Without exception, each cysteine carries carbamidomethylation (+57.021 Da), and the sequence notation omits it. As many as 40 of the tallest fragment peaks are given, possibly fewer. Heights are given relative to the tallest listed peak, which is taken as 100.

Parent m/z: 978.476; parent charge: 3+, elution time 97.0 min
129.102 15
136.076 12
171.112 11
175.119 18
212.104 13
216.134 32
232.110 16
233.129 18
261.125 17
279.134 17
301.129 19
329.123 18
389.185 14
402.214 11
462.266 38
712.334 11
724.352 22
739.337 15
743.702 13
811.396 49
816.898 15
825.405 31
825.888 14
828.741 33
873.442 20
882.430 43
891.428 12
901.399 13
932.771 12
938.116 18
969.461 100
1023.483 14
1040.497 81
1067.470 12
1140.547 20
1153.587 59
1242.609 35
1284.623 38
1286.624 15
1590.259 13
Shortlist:
1) KWSPTGPGTNNPNANLMLASASFDSTVR - highly likely
Modified residues: none | Molecular formula: C126H197N37O42S | Explained intensity: 49% | Protein: F-box-like/WD repeat-containing protein TBL1XR1 (Tbl1xr1, Q8BHJ5) | Position in protein: 398-425 | Peptide ends: one end was not made by the enzyme
Fragment matches:
129.102 15 ?
136.076 12 ?
171.112 11 ?
175.119 18 y1
212.104 13 internal NP
216.134 32 ?
232.110 16 ?
233.129 18 ?
261.125 17 ?
279.134 17 ?
301.129 19 ?
329.123 18 ?
389.185 14 ?
402.214 11 b3
462.266 38 y4
712.334 11 ?
724.352 22 ?
739.337 15 ?
743.702 13 ?
811.396 49 ?
816.898 15 b16-NH3++
825.405 31 b16++
825.888 14 ?
828.741 33 ?
873.442 20 ?
882.430 43 y8
891.428 12 ?
901.399 13 ?
932.771 12 ?
938.116 18 ?
969.461 100 y9
1023.483 14 y10-NH3
1040.497 81 y10
1067.470 12 ?
1140.547 20 b11
1153.587 59 y11
1242.609 35 ?
1284.623 38 y12
1286.624 15 ?
1590.259 13 ?

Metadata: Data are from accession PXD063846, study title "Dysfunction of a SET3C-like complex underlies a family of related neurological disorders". Sample: Mus musculus. The sample was digested using trypsin. The fragments were produced by HCD.